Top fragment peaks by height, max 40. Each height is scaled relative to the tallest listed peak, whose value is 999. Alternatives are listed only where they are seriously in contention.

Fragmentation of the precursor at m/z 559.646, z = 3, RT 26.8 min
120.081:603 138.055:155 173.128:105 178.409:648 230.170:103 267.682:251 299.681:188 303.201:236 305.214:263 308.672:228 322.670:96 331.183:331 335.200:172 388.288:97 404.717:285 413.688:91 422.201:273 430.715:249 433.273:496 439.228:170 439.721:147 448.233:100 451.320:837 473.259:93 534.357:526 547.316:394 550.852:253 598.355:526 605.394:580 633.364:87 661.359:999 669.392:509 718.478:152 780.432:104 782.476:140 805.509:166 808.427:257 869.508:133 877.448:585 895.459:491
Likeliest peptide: [TMTpro]-QNNFSLAM[Oxidation]K[TMTpro] (prob. 99%)
Chemical formula: C61[13C]14H123N15[15N]4O21S | Monoisotopic mass: 1675.9213 Da | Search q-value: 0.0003 | From protein: DNA-dependent protein kinase catalytic subunit (PRKDC, P78527) | Species: Homo sapiens | Precursor neutral mass: 1675.916 Da
Explained peaks:
mz,ion
120.08,imm(F)
267.68,y2-CH4SO++
299.68,y2++
303.20,y3-CH4SO++
305.21,intact tag
335.20,y3++
433.27,b1
451.32,y1
534.36,y2-CH4SO
547.32,b2
598.36,y2
605.39,y3-CH4SO
633.36,a3
661.36,b3
669.39,y3
718.48,y4-CH4SO
780.43,a4
782.48,y4
805.51,y5-CH4SO
808.43,b4
869.51,y5
877.45,b5-H2O
895.46,b5

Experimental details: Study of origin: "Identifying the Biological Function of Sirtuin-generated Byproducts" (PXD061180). The material is from Homo sapiens. The sample: strain: HCT116; material: cell lysate; extract: soluble fraction after 48-58 °C heat gradient; multiplexed treatments: water control, O-acetyl-ADP-ribose, ADP-ribose, nicotinamide, NAD, AMP (1 mM each). The peptides come from proteins digested with trypsin. Instrument and fragmentation method: Orbitrap Fusion Lumos, HCD.